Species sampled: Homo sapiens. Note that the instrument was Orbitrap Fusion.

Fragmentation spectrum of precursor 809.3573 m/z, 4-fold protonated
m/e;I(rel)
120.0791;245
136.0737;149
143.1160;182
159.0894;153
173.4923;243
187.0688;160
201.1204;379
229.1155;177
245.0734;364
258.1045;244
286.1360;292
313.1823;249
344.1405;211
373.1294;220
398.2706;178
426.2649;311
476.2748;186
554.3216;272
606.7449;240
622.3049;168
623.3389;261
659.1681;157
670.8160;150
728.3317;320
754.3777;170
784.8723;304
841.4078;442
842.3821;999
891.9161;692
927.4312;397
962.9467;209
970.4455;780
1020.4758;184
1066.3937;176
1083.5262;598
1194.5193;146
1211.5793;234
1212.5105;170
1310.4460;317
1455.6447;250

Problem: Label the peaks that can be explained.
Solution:
ion	m/z
y4	476.27
y5 +F	623.34
y6 +M	754.38
y7 +S	841.41
y8 +E	970.45
y9 +I	1083.53
y10 +Q	1211.58
y11^2+ +E	670.82
y12 +D	1455.64
y12^2+	728.33
y13^2+ +I	784.87
y14^2+ +D	842.38
y15^2+ +V	891.92
y16^2+ +A	927.43
y17^2+ +A	962.95
y18^2+ +D	1020.48
b4	313.18
b5 +L	426.26
b6 +Q	554.32
b10	1066.39
b12 +ED	1310.45
a5	398.27
internal DA	187.07
internal DI-28	201.12
internal DI	229.12
internal DE	245.07
internal EQ	258.10
internal AVD	286.14
internal DID	344.14
internal DEQ	373.13
imm. F	120.08

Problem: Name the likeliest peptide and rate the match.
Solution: AALGLQDS[Phospho]DDEDAAVDIDEQIESMFNSKK, 0.99

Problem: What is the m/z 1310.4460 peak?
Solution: For m/z 1310.4460, the assignment is b12: the first 12 residues (AALGLQDSDDED), charge 1+.